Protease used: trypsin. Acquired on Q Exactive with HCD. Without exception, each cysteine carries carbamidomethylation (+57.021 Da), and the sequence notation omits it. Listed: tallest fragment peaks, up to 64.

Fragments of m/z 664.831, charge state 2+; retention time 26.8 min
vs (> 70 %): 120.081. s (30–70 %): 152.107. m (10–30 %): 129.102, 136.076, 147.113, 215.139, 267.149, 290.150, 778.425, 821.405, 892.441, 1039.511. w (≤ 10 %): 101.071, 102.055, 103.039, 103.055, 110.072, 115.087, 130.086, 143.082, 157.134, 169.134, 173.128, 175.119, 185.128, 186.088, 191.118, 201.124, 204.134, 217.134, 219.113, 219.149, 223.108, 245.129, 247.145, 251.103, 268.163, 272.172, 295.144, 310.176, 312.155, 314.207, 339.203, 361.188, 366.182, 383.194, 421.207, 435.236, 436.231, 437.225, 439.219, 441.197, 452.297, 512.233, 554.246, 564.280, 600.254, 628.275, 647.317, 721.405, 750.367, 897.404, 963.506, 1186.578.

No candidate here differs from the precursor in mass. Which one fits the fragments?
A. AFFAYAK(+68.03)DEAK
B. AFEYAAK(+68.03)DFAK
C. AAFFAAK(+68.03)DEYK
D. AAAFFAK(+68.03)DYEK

Answer: C, AAFFAAK(+68.03)DEYK.

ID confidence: 0.90
Labelled peaks: 102.055 immonium E | 115.087 a2 | 120.081 immonium F | 129.102 y1-H2O | 130.086 y1-NH3 | 136.076 immonium Y | 143.082 b2 | 147.113 y1 | 191.118 internal AF-CO | 219.113 internal AF | 267.149 internal FF-CO | 268.163 internal AK(+68.03) | 290.150 b3 | 295.144 internal FF | 310.176 y2 | 312.155 internal K(+68.03)D | 339.203 internal AAK(+68.03) | 366.182 internal AFF | 383.194 internal AK(+68.03)D | 421.207 y3-H2O | 439.219 y3 | 441.197 internal K(+68.03)DE | 512.233 internal AK(+68.03)DE | 554.246 y4 | 750.367 y5 | 821.405 y6 | 892.441 y7 | 1039.511 y8 | 1186.578 y9